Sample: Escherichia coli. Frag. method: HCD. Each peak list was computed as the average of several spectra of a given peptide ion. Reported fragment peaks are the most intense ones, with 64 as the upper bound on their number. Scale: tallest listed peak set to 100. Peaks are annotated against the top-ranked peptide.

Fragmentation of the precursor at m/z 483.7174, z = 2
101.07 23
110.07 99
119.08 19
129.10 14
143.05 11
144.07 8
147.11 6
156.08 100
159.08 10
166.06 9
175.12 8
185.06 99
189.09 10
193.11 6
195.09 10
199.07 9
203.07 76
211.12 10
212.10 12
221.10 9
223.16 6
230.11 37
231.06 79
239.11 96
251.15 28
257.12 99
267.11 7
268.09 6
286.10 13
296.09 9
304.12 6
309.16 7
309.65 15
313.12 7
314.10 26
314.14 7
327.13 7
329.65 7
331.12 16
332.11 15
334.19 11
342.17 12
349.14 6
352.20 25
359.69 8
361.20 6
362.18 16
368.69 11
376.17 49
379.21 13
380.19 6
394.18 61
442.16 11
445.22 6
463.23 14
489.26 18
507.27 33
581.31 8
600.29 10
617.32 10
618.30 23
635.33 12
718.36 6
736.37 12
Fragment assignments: y(1) +H 156.08 | y(2) +T 257.12 | y(3) +H 394.18 | y(4) +I 507.27 | y(5) +Q 635.33 | y(6) +T 736.37 | y(6)^2 368.69 | b(2) +DD 231.06 | b(3) +T 332.11 | y(2)-H2O 239.11 | y(3)-H2O 376.17 | y(4)-H2O 489.26 | y(5)-H2O 617.32 | y(5)-NH3 618.30 | y(5)-H2O^2 309.16 | y(5)-NH3^2 309.65 | y(6)-H2O 718.36 | y(6)-H2O^2 359.69 | b(3)-H2O 314.10 | b(4)-H2O 442.16 | a(2) 203.07 | a(3) 304.12 | internal-TQ-H2O 212.10 | internal-IH-CO 223.16 | internal-TQ 230.11 | internal-IH 251.15 | internal-IHT-H2O 334.19 | internal-IHT 352.20 | internal-QIH 379.21 | imm. Q 101.07 | imm. H 110.07
Top candidate: DDTQIHTH (prob. 0.99)
Modifications: none | Formula: C39H59N13O16 | Theoretical neutral mass: 965.4203 Da | Bond coverage: 6 of 7 | Protein's organism: Escherichia coli | Order not shown by the fragments: none